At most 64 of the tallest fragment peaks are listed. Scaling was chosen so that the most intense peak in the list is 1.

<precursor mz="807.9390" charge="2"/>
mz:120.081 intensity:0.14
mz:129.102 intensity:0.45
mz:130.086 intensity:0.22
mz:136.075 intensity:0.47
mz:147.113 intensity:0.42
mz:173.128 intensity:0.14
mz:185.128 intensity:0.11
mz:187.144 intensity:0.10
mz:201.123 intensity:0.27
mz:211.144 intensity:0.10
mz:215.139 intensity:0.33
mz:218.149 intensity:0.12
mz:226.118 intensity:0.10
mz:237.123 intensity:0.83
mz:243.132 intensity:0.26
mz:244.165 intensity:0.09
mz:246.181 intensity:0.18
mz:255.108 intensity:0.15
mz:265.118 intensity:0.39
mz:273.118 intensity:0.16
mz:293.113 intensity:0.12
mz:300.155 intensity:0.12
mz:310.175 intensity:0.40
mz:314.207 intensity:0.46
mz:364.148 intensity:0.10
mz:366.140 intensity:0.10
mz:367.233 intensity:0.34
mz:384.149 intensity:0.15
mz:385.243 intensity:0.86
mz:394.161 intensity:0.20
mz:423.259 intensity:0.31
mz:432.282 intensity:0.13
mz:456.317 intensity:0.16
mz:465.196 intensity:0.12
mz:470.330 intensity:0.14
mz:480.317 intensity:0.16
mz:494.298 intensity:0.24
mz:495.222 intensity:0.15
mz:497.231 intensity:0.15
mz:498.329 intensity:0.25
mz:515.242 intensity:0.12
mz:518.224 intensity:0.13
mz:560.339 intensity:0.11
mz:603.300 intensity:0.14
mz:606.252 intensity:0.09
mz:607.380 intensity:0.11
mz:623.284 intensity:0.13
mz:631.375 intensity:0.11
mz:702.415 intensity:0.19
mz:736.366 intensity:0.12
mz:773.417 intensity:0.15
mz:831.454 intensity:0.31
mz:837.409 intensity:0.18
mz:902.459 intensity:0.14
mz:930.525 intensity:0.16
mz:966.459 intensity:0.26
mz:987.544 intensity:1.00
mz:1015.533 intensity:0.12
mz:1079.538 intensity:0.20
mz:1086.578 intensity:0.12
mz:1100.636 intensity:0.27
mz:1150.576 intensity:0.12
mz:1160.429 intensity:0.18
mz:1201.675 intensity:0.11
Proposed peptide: LEGNTIGVEAAQTIAK
Match confidence: 99%
Modified residues: none; Elemental formula: C69H119N19O25; Theoretical neutral mass: 1613.8625 Da; Error: +0.6 ppm; Intensity explained: 40%; Cleavages seen: 13 of 15; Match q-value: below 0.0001; Protein: Ran GTPase-activating protein 1 (rangap1a, Q08BV5); Location: 56-71; Species: Danio rerio
Marked peaks: y1-H2O at 129.102 | y1-NH3 at 130.086 | y1 at 147.113 | y2-NH3 at 201.123 | a2 at 215.139 | y2 at 218.149 | b2 at 243.132 | int(GNT-H2O) at 255.108 | int(GNT) at 273.118 | b3 at 300.155 | y3-NH3 at 314.207 | y4 at 432.282 | b5-H2O at 497.231 | b5 at 515.242 | y5 at 560.339 | y6 at 631.375 | y7 at 702.415 | y8 at 831.454 | y9 at 930.525 | y10 at 987.544 | y11 at 1100.636 | y12 at 1201.675

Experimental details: The sample comes from Danio rerio. Sample details: material: whole brain homogenate. Cleavage enzyme: trypsin. Instrument of acquisition: Q Exactive.